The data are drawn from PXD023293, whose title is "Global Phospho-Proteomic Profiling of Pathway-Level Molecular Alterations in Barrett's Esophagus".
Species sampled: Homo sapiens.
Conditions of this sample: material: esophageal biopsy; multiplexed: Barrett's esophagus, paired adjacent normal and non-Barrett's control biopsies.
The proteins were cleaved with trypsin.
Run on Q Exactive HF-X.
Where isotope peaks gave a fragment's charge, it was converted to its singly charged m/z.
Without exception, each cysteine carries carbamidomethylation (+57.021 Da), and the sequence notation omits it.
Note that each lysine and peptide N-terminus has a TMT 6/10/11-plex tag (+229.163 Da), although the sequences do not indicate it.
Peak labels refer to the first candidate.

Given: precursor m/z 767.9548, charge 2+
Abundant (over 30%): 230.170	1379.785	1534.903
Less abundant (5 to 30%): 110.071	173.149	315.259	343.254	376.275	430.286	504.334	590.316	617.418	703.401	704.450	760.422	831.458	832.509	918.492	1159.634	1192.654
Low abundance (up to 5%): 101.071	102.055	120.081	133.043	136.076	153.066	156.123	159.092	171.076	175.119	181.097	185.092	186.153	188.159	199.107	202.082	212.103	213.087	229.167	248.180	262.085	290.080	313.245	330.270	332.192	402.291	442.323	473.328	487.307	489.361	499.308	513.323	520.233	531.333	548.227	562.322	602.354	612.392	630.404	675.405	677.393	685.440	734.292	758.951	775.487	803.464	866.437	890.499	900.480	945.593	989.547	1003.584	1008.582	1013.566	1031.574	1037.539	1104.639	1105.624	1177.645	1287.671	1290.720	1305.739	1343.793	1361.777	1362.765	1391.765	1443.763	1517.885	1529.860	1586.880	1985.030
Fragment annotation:
  376.275 y1
  504.334 y2
  617.418 y3
  704.450 y4
  775.487 y5
  832.509 y6
  945.593 y7
  1105.624 y8
  1192.654 y9
  343.254 b1
  430.286 b2
  590.316 b3
  703.401 b4
  760.422 b5
  831.458 b6
  918.492 b7
  1031.574 b8
  1159.634 b9
  487.307 y2-17
  900.480 b7-18
  1013.566 b8-18
  315.259 a1
  402.291 a2
  562.322 a3
  675.405 a4
  803.464 a6
  890.499 a7
  1003.584 a8
  758.951 precursor-18(2+)
  1534.903 precursor
  101.071 immonium Q
  133.043 immonium C(cam)
  230.170 cleaved tag
Proposed peptides: {"LSCLGASLQK": "99%"}
Modified residues: only the fixed ones | Formula: C61[13C]8H121N15[15N]2O19S | Monoisotopic mass: 1533.8954 Da | Share of listed intensity explained: 69% | Cleavages seen: 9 of 9 | Protein's organism: Homo sapiens | Measured neutral mass: 1533.895 Da | Order not shown by the fragments: none